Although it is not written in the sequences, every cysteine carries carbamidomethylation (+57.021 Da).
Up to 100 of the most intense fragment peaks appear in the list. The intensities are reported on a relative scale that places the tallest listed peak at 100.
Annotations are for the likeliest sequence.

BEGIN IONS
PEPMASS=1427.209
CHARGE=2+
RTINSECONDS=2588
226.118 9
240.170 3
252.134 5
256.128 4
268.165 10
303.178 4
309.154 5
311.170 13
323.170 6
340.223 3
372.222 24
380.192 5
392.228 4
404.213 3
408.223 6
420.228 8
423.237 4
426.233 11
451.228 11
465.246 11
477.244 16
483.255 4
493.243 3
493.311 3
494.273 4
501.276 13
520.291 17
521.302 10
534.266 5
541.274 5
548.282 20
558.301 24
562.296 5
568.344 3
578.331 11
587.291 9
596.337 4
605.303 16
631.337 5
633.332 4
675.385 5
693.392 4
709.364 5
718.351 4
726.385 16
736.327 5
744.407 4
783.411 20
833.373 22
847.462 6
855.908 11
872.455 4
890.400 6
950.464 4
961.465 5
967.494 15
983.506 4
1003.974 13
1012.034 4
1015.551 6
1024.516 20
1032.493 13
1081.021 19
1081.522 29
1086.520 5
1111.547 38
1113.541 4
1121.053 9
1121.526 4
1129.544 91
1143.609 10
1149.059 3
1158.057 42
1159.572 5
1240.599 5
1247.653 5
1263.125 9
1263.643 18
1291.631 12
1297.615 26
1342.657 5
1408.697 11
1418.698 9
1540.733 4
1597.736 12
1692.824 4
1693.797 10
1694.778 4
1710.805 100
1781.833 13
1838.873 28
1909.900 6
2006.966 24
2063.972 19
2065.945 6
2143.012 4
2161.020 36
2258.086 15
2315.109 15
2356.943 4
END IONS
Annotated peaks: int GPA at 226.118 | int GPP at 252.134 | int TGP at 256.128 | int GPI at 268.165 | y(3)+ at 303.178 | int GPPG at 309.154 | b(4)-H2O+ at 311.170 | int PGPA at 323.170 | int PGPAG at 380.192 | b(5)-H2O+ at 408.223 | b(5)+ at 426.233 | int PGPAGA at 451.228 | int PPGPAG at 477.244 | y(5)+ at 501.276 | b(6)-H2O+ at 521.302 | y(6)-NH3+ at 541.274 | y(6)+ at 558.301 | a(7)+ at 568.344 | b(7)-H2O+ at 578.331 | b(7)+ at 596.337 | b(8)-H2O+ at 675.385 | b(8)+ at 693.392 | y(8)-NH3+ at 709.364 | y(8)+ at 726.385 | y(9)+ at 783.411 | b(10)+ at 847.462 | y(19)++ at 855.908 | y(11)-NH3+ at 950.464 | y(11)+ at 967.494 | y(23)++ at 1003.974 | b(12)+ at 1015.551 | y(12)+ at 1024.516 | y(24)++ at 1032.493 | y(25)++ at 1081.021 | y(25)++ isotope at 1081.522 | y(13)+ at 1111.547 | y(26)++ at 1129.544 | b(14)+ at 1143.609 | y(27)-H2O++ at 1149.059 | y(27)++ at 1158.057 | y(14)+ at 1240.599 | y(29)++ at 1263.125 | y(30)++ at 1291.631 | y(15)+ at 1297.615 | y(16)-NH3+ at 1408.697 | p-NH3++ at 1418.698 | y(17)+ at 1540.733 | y(18)+ at 1597.736 | y(19)-H2O+ at 1692.824 | y(19)-NH3+ at 1693.797 | y(19)+ at 1710.805 | y(20)+ at 1781.833 | y(21)+ at 1838.873 | y(22)+ at 1909.900 | y(23)+ at 2006.966 | y(24)+ at 2063.972 | y(25)-H2O+ at 2143.012 | y(25)+ at 2161.020 | y(26)+ at 2258.086 | y(27)+ at 2315.109
Ranked matches:
* GLTGPIGPPGPAGAP(+15.99)GDKGESGPSGPAGPTGAR [0.90]
Modified residues: oxidation on P15; Intensity explained: 76%

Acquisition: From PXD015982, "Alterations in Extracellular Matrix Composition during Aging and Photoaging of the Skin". The sample was prepared from Homo sapiens. Sample conditions: material: skin, hip; extract: insoluble ECM fraction (CNBr digest). Protease for the digest: trypsin. MS instrument: LTQ Orbitrap Velos | fragmentation: HCD.